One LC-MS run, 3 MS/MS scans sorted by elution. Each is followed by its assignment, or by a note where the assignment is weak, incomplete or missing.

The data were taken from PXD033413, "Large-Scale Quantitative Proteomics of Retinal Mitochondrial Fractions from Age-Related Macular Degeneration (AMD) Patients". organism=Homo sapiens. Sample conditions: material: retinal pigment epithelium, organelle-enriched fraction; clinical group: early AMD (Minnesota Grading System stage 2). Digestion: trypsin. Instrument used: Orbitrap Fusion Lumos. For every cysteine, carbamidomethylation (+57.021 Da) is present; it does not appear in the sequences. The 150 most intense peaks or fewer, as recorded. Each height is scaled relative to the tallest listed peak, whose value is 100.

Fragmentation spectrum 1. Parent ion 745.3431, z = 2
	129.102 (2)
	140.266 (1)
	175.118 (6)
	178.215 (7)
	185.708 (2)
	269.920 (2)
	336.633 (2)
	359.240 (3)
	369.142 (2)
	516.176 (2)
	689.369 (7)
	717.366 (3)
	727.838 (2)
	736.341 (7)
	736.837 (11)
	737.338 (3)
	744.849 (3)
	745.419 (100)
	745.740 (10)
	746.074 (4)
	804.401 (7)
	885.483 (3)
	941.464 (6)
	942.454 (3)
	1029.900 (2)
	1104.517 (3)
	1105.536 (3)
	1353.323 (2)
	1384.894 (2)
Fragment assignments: 175.118 is y1 | 717.366 is y6 | 804.401 is y7 | 941.464 is y8 | 1104.517 is y9 | 369.142 is b3-NH3 | 736.341 is precursor-H2O^2 | 736.837 is precursor-H2O^2+i | 737.338 is precursor-H2O^2+2i
Possible identities:
1. QEQYHSWADVAR - 0.90
Mods: none; Theoretical neutral mass: 1488.6746 Da; Order not fixed by the main ion series: Q1-Q3, W7-A11

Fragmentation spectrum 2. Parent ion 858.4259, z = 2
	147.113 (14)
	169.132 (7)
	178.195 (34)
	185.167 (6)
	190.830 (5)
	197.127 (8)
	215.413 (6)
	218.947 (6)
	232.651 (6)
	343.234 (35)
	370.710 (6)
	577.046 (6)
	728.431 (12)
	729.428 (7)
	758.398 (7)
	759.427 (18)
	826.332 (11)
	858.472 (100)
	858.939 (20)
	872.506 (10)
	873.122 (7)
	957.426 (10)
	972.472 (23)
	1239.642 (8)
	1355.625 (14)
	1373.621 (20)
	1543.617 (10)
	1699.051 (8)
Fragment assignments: 147.113 is y1 | 343.234 is y3 | 759.427 is y7 | 872.506 is y8 | 1239.642 is y11 | 758.398 is y13^2 | 957.426 is b8 | 1373.621 is b12 | 826.332 is b7-H2O | 1355.625 is b12-H2O | 169.132 is int(PV-CO) | 197.127 is int(PV)
Possible identities:
1. EAFEETHLTSLDPVK - 0.90
Mods: none; Theoretical neutral mass: 1714.8414 Da; Order not fixed by the main ion series: E1-A2, F3-E4, E5-H7, T9-D12, P13-V14

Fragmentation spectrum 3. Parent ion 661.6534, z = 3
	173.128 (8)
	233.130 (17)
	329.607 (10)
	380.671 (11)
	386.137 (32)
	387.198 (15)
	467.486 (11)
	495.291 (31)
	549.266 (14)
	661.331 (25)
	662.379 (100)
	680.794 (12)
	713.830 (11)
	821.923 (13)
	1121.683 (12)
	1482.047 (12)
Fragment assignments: 495.291 is y5 | 549.266 is y11^2
Possible identities:
1. DGITVVDWPFDDGAPPPGK - 0.60